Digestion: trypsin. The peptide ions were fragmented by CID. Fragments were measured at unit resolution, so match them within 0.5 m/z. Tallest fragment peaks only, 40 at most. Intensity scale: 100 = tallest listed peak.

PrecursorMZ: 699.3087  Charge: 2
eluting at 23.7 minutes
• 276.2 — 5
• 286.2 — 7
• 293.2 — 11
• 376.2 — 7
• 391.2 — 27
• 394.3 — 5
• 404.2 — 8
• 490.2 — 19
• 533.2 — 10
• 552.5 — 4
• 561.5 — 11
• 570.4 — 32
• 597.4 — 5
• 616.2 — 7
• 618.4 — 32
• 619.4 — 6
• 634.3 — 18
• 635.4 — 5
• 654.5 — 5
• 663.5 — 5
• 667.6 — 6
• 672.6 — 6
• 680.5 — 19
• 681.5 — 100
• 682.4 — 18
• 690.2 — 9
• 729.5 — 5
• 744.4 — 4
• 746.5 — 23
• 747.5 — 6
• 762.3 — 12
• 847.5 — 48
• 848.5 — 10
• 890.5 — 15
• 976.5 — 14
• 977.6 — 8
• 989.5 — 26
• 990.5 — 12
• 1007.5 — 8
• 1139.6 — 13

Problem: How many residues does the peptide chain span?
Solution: Its length is 11 residues.

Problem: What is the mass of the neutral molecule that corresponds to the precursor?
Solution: 1396.603 Da. Working: subtract the proton mass 1.00728 from the m/z, then multiply by 2.

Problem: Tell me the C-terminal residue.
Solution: Lysine, written K.

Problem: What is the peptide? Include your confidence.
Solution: {"EEYETQQVDEK": "99%"}

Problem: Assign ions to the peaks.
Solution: 276.2 is y2+ | 391.2 is y3+ | 490.2 is y4+ | 618.4 is y5+ | 746.5 is y6+ | 847.5 is y7+ | 976.5 is y8+ | 1139.6 is y9+ | 570.4 is y9++ | 1007.5 is b8+ | 729.5 is y6-NH3+ | 561.5 is y9-H2O++ | 404.2 is b3-H2O+ | 533.2 is b4-H2O+ | 634.3 is b5-H2O+ | 762.3 is b6-H2O+ | 890.5 is b7-H2O+ | 989.5 is b8-H2O+ | 394.3 is a3+ | 690.2 is precursor-H2O++ | 619.4 is y5+ isotope | 635.4 is b5-H2O+ isotope | 747.5 is y6+ isotope | 848.5 is y7+ isotope | 977.6 is y8+ isotope

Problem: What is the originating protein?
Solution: ATP-binding cassette, subfamily B (SAMN02745229_02712, A0A1M5ZUK7, Butyrivibrio fibrisolvens), residues 217 to 227.

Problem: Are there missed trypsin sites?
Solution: None.

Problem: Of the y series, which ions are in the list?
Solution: y2, y3, y4, y5, y6, y7, y8 and y9.

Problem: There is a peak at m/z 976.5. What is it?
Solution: mz=976.5; ion=y8+; description=the last 8 residues (ETQQVDEK), charge 1+